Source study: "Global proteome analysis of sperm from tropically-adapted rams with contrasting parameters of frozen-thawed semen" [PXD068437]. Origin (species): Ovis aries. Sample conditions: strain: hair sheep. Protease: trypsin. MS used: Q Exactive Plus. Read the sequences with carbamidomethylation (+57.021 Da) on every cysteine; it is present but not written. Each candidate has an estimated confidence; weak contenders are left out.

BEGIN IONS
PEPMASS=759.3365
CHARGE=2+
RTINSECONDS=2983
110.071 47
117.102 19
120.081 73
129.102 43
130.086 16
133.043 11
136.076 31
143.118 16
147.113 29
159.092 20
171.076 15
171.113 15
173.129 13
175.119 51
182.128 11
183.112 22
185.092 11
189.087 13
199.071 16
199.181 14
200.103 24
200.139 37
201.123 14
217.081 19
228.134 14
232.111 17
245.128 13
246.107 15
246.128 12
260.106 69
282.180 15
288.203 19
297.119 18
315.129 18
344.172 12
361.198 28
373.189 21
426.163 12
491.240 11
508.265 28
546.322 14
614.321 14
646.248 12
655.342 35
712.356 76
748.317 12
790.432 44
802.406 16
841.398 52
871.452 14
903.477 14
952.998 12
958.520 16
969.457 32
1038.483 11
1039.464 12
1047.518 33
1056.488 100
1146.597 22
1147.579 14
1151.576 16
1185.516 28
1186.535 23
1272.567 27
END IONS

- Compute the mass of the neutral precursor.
  The neutral mass is 1516.658 Da, from (m/z − 1.00728) × 2.

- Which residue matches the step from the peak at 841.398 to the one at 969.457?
  Delta = 128.059; match: glutamine (Q) (residue mass 128.059).

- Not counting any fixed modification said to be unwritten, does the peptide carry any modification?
  No, there is none to report.

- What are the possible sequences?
  SGTSESQEGFFWR (prob. 0.99)

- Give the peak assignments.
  {"175.119": "y1 +R", "361.198": "y2 +W", "508.265": "y3 +F", "712.356": "y5 +GF", "841.398": "y6 +E", "969.457": "y7 +Q", "1056.488": "y8 +S", "1272.567": "y10 +SE", "246.107": "b3 +SGT", "344.172": "y2-17", "491.240": "y3-17", "1038.483": "y8-18", "1039.464": "y8-17", "315.129": "b4-18", "171.076": "int. TS-18", "189.087": "int. TS", "199.071": "int. SE-18", "217.081": "int. SE", "120.081": "imm. F", "159.092": "imm. W"}

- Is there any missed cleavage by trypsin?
  No, none.

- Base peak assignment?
  m/z 1056.488 is y8: the last 8 residues (SQEGFFWR), charge 1+.

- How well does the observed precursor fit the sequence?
  From the calculated m/z, 759.3364, an error of +0.1 ppm follows.

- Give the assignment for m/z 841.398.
  The peak at m/z 841.398 belongs to y6, i.e. the last 6 residues (EGFFWR), charge 1+.